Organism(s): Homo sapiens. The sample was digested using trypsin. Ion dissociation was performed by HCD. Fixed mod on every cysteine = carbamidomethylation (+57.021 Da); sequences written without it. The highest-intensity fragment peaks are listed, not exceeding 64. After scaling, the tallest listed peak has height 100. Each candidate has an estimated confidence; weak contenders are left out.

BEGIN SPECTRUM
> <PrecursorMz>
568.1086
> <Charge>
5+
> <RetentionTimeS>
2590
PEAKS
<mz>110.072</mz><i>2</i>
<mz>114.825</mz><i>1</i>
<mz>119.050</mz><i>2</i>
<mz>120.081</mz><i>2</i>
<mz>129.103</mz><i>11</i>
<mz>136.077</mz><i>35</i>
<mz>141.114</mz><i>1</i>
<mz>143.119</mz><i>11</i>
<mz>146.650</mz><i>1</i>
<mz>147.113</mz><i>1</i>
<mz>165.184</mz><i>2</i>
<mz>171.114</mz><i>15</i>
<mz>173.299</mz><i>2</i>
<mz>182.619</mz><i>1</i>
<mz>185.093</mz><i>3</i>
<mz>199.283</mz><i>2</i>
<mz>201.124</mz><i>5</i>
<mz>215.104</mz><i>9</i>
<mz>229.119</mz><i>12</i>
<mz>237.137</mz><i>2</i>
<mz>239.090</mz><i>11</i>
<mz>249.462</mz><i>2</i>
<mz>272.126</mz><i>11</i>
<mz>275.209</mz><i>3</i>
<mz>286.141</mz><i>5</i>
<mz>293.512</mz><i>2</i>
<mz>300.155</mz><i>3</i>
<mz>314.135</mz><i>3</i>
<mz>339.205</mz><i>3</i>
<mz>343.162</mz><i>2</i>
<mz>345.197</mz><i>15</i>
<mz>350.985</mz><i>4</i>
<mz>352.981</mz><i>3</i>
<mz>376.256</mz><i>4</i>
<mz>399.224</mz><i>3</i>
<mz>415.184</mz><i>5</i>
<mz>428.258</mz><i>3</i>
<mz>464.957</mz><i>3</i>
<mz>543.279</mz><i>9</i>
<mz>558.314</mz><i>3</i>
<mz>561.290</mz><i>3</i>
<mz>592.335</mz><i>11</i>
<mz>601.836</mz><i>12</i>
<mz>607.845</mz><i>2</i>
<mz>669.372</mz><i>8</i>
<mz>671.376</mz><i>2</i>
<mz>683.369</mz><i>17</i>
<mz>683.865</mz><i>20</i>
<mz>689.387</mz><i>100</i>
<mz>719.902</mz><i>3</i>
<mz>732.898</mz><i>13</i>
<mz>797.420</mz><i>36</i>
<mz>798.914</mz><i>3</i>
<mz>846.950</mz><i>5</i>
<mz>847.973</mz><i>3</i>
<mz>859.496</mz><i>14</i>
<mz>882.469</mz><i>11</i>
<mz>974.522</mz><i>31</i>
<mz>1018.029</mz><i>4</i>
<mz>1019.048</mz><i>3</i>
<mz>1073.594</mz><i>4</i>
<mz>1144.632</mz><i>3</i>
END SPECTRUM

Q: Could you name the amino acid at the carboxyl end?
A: K, that is, lysine.

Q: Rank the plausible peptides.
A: VHNRQPRINSYVEVAVDGLPSETKK - 0.99

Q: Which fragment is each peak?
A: 147.113 y1 +K, 275.209 y2 +K, 376.256 y3 +T, 592.335 y5 +SE, 689.387 y6 +P, 345.197 y6(2+), 859.496 y8 +GL, 974.522 y9 +D, 1073.594 y10 +V, 1144.632 y11 +A, 237.137 b2 +VH, 558.314 b9(2+), 601.836 b10(2+) +S, 683.369 b11(2+) +Y, 732.898 b12(2+) +V, 797.420 b13(2+) +E, 846.950 b14(2+) +V, 882.469 b15(2+) +A, 1018.029 b18(2+) +VDG, 129.103 y1-H2O, 671.376 y6-H2O, 143.119 int VA-CO, 171.114 int VA, 185.093 int PS, 201.124 int VE-CO, 215.104 int VD, 229.119 int VE, 272.126 int VDG, 286.141 int AVD, 300.155 int EVA, 314.135 int PSE, 343.162 int AVDG, 399.224 int VEVA, 415.184 int PSET, 543.279 int PSETK, 110.072 imm H, 136.077 imm Y

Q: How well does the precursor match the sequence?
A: The calculated m/z equals 568.1071; accordingly, the error equals +2.6 ppm.